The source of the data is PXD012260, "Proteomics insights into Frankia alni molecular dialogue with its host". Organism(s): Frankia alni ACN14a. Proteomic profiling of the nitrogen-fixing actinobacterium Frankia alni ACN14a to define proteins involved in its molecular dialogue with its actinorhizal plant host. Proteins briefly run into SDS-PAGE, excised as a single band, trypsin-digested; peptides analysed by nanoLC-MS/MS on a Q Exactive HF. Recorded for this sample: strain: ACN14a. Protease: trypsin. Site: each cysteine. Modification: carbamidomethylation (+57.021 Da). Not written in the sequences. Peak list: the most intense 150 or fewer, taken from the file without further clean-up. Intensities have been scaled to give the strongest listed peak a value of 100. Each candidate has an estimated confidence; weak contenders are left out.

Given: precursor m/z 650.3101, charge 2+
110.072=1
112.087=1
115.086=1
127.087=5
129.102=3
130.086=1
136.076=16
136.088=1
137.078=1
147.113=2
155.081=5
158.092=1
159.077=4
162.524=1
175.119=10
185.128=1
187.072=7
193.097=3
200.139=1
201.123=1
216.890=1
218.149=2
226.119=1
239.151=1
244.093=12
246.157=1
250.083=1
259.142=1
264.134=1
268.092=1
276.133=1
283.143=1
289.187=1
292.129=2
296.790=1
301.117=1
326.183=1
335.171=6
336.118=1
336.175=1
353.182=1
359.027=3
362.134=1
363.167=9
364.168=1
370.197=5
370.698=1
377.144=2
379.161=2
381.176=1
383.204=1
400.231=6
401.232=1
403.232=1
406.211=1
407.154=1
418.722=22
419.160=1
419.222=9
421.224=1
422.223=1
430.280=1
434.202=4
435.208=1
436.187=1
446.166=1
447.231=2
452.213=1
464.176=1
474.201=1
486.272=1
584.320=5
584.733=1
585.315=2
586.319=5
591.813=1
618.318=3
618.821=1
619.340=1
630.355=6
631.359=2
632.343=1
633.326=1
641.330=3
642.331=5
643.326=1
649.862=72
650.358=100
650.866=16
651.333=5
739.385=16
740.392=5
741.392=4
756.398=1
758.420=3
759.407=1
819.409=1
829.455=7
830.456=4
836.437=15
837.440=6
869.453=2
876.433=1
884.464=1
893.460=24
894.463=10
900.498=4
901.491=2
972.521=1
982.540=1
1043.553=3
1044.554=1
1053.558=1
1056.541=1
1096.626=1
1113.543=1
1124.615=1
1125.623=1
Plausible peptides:
1. DAGYGPPGGQPQR	high, 99%
PTMs: none
Chemical formula: C55H82N18O19
Mass error: +4.1 ppm
Intensity explained: 39%
Bonds covered: 9 of 12
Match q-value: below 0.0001
Source protein: non-specific serine/threonine protein kinase (FRAAL4415, Q0RHH0)
Position in protein: 305-317
Taxon: Frankia alni
Annotation:
112.09	Imm-R-NH3
127.09	int(GP-CO)
136.08	Imm-Y
137.08	Imm-Y 13C
155.08	int(GP)
158.09	y1-NH3
159.08	a2
175.12	y1
187.07	b2
226.12	int(QP)
244.09	b3
292.13	int(AGY)
370.20	y7(2+)
370.70	y7(2+) 13C
379.16	a4
383.20	y3-NH3
400.23	y3
401.23	y3 13C
407.15	b4
418.72	y8(2+)
419.22	y8(2+) 13C
446.17	b5-H2O
447.23	y9(2+)
464.18	b5
585.32	y5
642.33	y6
739.39	y7
740.39	y7 13C
741.39	y7 13C2
819.41	y8-NH3
836.44	y8
837.44	y8 13C
876.43	y9-NH3
893.46	y9
894.46	y9 13C
1113.54	y11